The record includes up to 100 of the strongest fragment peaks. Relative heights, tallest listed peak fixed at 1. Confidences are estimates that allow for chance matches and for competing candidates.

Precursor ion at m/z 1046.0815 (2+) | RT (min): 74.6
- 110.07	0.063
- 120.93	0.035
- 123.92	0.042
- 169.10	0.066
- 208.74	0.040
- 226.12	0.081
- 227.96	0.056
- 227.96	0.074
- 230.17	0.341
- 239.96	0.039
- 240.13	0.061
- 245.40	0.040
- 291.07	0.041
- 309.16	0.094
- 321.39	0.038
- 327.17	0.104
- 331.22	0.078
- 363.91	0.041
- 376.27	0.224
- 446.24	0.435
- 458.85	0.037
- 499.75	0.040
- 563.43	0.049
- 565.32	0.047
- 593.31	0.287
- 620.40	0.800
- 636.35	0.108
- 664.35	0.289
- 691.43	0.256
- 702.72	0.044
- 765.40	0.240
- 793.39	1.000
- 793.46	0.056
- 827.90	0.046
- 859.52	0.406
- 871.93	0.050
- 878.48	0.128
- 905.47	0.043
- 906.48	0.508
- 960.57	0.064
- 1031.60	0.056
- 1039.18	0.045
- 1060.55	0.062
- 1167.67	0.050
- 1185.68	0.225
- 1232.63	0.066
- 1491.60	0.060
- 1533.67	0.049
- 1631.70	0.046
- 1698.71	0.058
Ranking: {"[+229.1629]-TDFAELPGATPAAPFK[+229.1629]": "99%"}
Elemental formula: C92[13C]8H153N19[15N]2O27
Calculated monoisotopic mass: 2090.1454 Da
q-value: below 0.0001
Protein: RNA-binding protein spenito (nito, Q7KMJ6)
Residues: 464-479
Species: Drosophila melanogaster
Order not fixed by the main ion series: P7-G8, P11-A12, P14-F15
Interpreted peaks: 793.39 = b5; 620.40 = y3; 906.48 = b6; 446.24 = b2; 859.52 = y6; 230.17 = intact tag; 664.35 = b4; 593.31 = b3; 691.43 = y4; 765.40 = a5; 1185.68 = y10; 376.27 = y1; 878.48 = a6; 636.35 = a4; 327.17 = internal-PGAT; 226.12 = internal-PGA; 331.22 = b1; 169.10 = internal-PA; 1232.63 = b10; 960.57 = y7; 1060.55 = b8; 240.13 = internal-PAA; 1031.60 = y8; 1167.67 = y10-H2O; 565.32 = a3

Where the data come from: Sample organism: Drosophila melanogaster. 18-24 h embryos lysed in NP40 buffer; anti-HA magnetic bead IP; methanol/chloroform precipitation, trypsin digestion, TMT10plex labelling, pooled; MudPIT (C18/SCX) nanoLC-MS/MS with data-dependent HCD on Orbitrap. Sample details: material: embryos; time: 18-24 h after egg laying; extract: anti-HA immunoprecipitation; mixed conditions: BRWD3-HA IP and Oregon-R control IP, 3 replicates each. Proteolysis: trypsin. Instrument: Orbitrap Fusion, HCD.